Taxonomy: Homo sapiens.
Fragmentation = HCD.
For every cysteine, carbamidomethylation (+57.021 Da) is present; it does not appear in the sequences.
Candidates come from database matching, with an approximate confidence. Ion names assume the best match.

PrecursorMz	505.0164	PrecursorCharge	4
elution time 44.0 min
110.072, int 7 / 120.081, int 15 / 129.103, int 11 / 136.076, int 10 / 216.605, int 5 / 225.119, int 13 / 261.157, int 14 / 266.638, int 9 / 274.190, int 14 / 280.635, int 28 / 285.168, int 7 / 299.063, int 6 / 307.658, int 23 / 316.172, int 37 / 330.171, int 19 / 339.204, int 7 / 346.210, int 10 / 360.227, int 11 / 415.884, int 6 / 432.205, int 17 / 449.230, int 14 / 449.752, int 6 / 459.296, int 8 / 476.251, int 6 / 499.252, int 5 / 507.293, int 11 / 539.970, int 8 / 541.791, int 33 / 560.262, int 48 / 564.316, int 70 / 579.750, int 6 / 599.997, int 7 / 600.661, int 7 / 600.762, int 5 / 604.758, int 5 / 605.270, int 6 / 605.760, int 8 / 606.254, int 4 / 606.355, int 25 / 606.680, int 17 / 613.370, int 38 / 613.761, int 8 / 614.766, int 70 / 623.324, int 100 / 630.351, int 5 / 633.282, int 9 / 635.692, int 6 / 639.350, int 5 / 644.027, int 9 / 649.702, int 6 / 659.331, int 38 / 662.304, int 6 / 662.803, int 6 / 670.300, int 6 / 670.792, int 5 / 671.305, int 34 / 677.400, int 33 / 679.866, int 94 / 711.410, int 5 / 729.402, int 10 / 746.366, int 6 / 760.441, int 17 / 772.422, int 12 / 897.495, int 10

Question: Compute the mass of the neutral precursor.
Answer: Using (m/z − 1.00728) × 4, the mass is 2016.036 Da.

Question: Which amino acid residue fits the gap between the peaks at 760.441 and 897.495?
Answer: A residue mass of 137.059, that of histidine (H), matches the observed gap of 137.054.

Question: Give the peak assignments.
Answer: 110.072: imm(H) | 120.081: imm(F) | 136.076: imm(Y) | 216.605: b3²⁺ | 274.190: y2 | 280.635: b4²⁺ | 285.168: b2 | 330.171: b5²⁺ | 415.884: y10³⁺ | 432.205: b3 | 541.791: y9²⁺ | 560.262: b4 | 613.370: y5 | 623.324: y10²⁺ | 659.331: b5 | 679.866: y11²⁺ | 729.402: y12²⁺ | 760.441: y6 | 772.422: b6 | 897.495: y7

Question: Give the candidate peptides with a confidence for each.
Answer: RQM(ox)QVLYGQHFPIEVR (0.99)

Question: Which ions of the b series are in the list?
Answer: b2, b3, b4, b5 and b6.

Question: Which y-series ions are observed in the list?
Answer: y2, y5, y6, y7, y9, y10, y11 and y12.